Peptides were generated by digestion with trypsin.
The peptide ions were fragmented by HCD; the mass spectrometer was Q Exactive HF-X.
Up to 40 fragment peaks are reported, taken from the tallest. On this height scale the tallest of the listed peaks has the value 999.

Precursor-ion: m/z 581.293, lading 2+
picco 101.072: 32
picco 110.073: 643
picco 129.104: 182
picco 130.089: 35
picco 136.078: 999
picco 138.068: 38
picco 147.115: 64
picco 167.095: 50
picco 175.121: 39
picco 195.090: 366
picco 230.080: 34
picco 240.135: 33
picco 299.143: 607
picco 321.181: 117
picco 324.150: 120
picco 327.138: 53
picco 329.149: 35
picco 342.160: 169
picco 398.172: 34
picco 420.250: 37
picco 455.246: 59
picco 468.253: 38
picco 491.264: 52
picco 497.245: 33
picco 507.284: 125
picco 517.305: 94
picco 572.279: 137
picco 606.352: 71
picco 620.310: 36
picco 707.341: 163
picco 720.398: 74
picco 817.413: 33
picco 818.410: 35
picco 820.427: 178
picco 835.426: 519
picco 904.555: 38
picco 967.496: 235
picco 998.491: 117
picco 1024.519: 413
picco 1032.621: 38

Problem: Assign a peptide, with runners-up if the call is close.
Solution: HGFLSETNTR
Conf.: 99%
Other possibilities: n/a

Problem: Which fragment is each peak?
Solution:
ion	m/z
H immonium	110.073
y9	1024.519
b2	195.090
y8	967.496
y7	820.427
b3	342.160
y6	707.341
b3-H2O	324.150
b4	455.246
y4	491.264
a2	167.095
y1	175.121
y5	620.310

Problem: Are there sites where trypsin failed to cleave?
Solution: Count: 0.

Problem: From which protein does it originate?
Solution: GNAT family N-acetyltransferase (KII88_02020, A0AB35FYC5, Leuconostoc gelidum), residues 132 to 141; it is shared, with other genes numbering 1.